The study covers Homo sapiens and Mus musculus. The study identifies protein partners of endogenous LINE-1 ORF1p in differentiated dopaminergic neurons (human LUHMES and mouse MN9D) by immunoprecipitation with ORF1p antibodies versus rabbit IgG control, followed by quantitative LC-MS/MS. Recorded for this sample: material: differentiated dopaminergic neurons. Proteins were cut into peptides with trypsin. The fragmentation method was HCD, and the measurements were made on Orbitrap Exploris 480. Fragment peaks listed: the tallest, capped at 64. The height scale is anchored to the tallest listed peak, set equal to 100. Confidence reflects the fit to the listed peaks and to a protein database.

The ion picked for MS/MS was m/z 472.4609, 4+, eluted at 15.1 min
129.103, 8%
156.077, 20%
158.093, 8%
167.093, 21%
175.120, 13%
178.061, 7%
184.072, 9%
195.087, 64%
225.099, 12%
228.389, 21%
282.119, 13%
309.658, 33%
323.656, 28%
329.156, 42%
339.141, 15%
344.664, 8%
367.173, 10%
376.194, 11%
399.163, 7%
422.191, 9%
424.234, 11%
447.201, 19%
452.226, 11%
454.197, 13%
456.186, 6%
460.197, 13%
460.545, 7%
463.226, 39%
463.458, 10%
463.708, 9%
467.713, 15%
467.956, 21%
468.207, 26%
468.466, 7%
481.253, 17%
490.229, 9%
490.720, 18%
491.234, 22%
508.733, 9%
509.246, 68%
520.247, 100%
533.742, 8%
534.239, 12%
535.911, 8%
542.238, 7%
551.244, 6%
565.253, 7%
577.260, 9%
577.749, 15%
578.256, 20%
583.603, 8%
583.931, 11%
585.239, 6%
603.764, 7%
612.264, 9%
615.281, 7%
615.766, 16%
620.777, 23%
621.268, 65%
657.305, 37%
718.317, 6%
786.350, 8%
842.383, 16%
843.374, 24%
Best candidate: HGSGLGHSSSHGQ(deam)HGSGSGR (confidence 99%)
Elemental formula: C73H111N31O29
Calculated mass: 1885.8164 Da
Precursor error: -1.0 ppm
Explained intensity: 73%
Backbone bonds with an ion: 17 of 19
From protein: Hornerin (HRNR, Q86YZ3)
Order not fixed by the main ion series: G17-G19
Peak labels:
* 158.093 = y1-NH3
* 167.093 = a2
* 175.120 = y1
* 195.087 = b2
* 225.099 = internal-HS
* 282.119 = b3
* 323.656 = b7(2+)
* 329.156 = y7(2+)
* 339.141 = b4
* 367.173 = b8(2+)
* 376.194 = y4
* 399.163 = internal-HSSS
* 422.191 = y9(2+)
* 452.226 = b5
* 460.197 = y14(3+)
* 463.226 = y5
* 467.956 = precursor-H2O(4+)
* 468.207 = precursor-NH3(4+)
* 481.253 = a6
* 490.720 = y10(2+)
* 491.234 = b6-H2O
* 509.246 = b6
* 520.247 = y6
* 534.239 = y11(2+)
* 535.911 = y17(3+)
* 542.238 = b12-H2O(2+)
* 551.244 = b12(2+)
* 577.749 = y12(2+)
* 578.256 = y12(2+) M+1
* 583.931 = y19(3+)
* 612.264 = y13-H2O(2+)
* 615.766 = b13(2+)
* 621.268 = y13(2+)
* 657.305 = y7
* 718.317 = y15(2+)
* 786.350 = y8
* 843.374 = y9